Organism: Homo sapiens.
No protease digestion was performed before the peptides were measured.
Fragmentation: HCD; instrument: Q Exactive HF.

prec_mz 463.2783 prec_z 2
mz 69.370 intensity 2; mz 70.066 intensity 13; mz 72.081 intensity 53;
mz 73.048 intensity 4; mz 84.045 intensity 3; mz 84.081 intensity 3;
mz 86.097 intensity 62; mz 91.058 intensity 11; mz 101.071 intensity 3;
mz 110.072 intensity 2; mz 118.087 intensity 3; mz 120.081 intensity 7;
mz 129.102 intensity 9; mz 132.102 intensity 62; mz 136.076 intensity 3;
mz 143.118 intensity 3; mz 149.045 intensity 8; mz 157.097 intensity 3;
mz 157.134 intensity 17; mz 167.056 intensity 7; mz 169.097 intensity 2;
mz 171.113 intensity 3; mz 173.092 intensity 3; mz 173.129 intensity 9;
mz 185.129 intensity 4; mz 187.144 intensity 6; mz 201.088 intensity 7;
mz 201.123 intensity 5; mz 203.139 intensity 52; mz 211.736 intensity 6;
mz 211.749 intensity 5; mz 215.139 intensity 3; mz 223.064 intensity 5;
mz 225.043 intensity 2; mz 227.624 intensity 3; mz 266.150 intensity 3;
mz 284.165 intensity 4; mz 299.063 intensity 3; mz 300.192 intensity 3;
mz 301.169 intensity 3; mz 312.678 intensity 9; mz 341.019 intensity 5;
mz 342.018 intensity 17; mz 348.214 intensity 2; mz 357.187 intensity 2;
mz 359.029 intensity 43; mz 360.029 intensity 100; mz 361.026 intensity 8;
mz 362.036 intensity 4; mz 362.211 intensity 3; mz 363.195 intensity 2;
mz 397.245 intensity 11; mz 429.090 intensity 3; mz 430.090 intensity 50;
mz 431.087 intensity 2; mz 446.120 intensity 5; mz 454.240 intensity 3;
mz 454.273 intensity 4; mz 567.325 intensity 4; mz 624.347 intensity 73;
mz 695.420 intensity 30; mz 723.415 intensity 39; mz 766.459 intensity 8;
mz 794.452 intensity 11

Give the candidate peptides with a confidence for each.
REAPLGVAI [almost certain]

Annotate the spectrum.
70.07 [imm. P]; 72.08 [imm. V]; 84.05 [imm. E-H2O]; 86.10 [imm. L/I]; 129.10 [internal-GV-CO]; 132.10 [y(1)+]; 143.12 [internal-LG-CO]; 157.10 [internal-GV]; 169.10 [internal-AP]; 171.11 [internal-LG]; 173.09 [internal-EA-CO]; 185.13 [y(2)-H2O+]; 201.09 [internal-EA]; 203.14 [y(2)+]; 227.62 [b(4)++]; 284.17 [b(5)++]; 312.68 [b(6)++]; 357.19 [b(3)+]; 362.21 [b(7)++]; 454.24 [b(4)+]; 454.27 [prec-H2O++]; 567.33 [b(5)+]; 624.35 [b(6)+]; 695.42 [a(7)+]; 723.42 [b(7)+]; 766.46 [a(8)+]; 794.45 [b(8)+]

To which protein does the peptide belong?
Mastermind-like protein 1 (MAML1, Q92585), residues 142 to 150.